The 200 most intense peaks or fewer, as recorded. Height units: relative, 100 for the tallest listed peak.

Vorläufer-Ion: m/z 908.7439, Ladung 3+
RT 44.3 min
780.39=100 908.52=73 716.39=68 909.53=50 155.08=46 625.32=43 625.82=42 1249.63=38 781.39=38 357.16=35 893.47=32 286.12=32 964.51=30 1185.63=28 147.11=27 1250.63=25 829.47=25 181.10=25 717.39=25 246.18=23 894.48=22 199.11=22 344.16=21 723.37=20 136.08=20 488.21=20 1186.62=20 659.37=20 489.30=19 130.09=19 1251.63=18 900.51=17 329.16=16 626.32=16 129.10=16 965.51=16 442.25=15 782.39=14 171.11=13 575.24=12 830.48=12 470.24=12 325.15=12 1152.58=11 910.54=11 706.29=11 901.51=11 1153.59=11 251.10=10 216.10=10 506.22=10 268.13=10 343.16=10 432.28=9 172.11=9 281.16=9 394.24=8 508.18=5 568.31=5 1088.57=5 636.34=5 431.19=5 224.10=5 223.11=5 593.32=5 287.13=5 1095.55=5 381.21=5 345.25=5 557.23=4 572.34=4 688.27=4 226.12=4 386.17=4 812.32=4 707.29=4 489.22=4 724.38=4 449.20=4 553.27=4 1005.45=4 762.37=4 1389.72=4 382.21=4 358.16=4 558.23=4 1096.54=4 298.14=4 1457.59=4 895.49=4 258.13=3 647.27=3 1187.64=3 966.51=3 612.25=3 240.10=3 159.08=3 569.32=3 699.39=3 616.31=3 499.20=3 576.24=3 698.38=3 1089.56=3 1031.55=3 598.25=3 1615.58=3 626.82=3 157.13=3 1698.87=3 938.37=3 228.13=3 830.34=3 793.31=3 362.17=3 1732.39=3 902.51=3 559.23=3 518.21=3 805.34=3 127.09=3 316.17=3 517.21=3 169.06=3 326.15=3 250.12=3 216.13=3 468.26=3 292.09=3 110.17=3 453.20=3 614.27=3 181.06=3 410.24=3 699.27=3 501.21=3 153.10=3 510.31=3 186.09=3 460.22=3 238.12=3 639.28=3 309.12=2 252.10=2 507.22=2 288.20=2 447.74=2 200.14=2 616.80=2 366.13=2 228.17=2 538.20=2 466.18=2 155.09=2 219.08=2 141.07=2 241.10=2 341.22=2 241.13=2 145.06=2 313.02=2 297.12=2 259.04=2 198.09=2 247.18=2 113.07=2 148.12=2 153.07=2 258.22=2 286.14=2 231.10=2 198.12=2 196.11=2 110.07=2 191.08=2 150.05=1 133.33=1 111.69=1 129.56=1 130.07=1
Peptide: GSPTYSMSYSQQGTPGMALGSM(+15.99)GSVVK, high
Modified residues: oxidation on M22
Chemical formula: C114H182N30O41S3
Calculated mass: 2723.2241 Da
Precursor error: -5.2 ppm
Matched intensity: 74%
Backbone bonds with an ion: 16 of 26
Measured neutral mass: 2723.210 Da
Stretches of unproven order: G1-S2, P3-T4, S6-T14
Explained peaks:
| m/z | ion |
|---|---|
| 127.09 | PG-28 internal |
| 129.10 | y1-18 |
| 130.09 | y1-17 |
| 136.08 | immonium Y |
| 141.07 | GT-18 internal |
| 145.06 | b2 |
| 147.11 | y1 |
| 148.12 | y1 isotope |
| 155.08 | PG internal |
| 159.08 | GT internal |
| 171.11 | LG internal |
| 181.10 | PT-18 internal |
| 186.09 | QG internal |
| 191.08 | SM-28 internal |
| 198.09 | SQ-18 internal |
| 199.11 | PT internal |
| 216.10 | SQ internal |
| 219.08 | SM internal |
| 223.11 | YS-28 internal |
| 224.10 | b3-18 |
| 228.17 | y2-18 |
| 246.18 | y2 |
| 247.18 | y2 isotope |
| 251.10 | YS internal |
| 286.12 | PGM internal |
| 292.09 | GSM(+15.99) internal |
| 316.17 | MAL internal |
| 325.15 | b4-18 |
| 343.16 | b4 |
| 344.16 | SQQ internal |
| 345.25 | y3 |
| 357.16 | PGMA internal |
| 358.16 | PGMA internal isotope |
| 362.17 | PTY internal |
| 432.28 | y4 |
| 449.20 | SPTY internal |
| 470.24 | PGMAL internal |
| 488.21 | b5-18 |
| 489.30 | y5 |
| 506.22 | b5 |
| 507.22 | YSQQ internal |
| 572.34 | y6-64 |
| 575.24 | b6-18 |
| 576.24 | b6-18 isotope |
| 593.32 | y13-64^2 |
| 616.31 | y13-18^2 |
| 616.80 | y13-17^2 |
| 625.32 | y13^2 |
| 625.82 | y13^2 isotope |
| 626.32 | y13^2 2nd isotope |
| 626.82 | y13^2 3rd isotope |
| 636.34 | y6 |
| 659.37 | y7-64 |
| 706.29 | b7-18 |
| 707.29 | b7-18 isotope |
| 716.39 | y8-64 |
| 717.39 | y8-64 isotope |
| 723.37 | y7 |
| 724.38 | y7 isotope |
| 762.37 | y8-18 |
| 780.39 | y8 |
| 781.39 | y8 isotope |
| 782.39 | y8 2nd isotope |
| 793.31 | b8-18 |
| 829.47 | y9-64 |
| 830.48 | y9-64 isotope |
| 893.47 | y9 |
| 894.48 | y9 isotope |
| 900.51 | y10-64 |
| 901.51 | y10-64 isotope |
| 902.51 | y10-64 2nd isotope |
| 964.51 | y10 |
| 965.51 | y10 isotope |
| 1031.55 | y11-64 |
| 1088.57 | y12-64 |
| 1095.55 | y11 |
| 1152.58 | y12 |
| 1153.59 | y12 isotope |
| 1185.63 | y13-64 |
| 1186.62 | y13-64 isotope |
| 1187.64 | y13-64 2nd isotope |
| 1249.63 | y13 |
| 1250.63 | y13 isotope |
| 1251.63 | y13 2nd isotope |
| 1457.59 | b14-18 |

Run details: The sample was prepared from Homo sapiens. Which fragmentation method? HCD.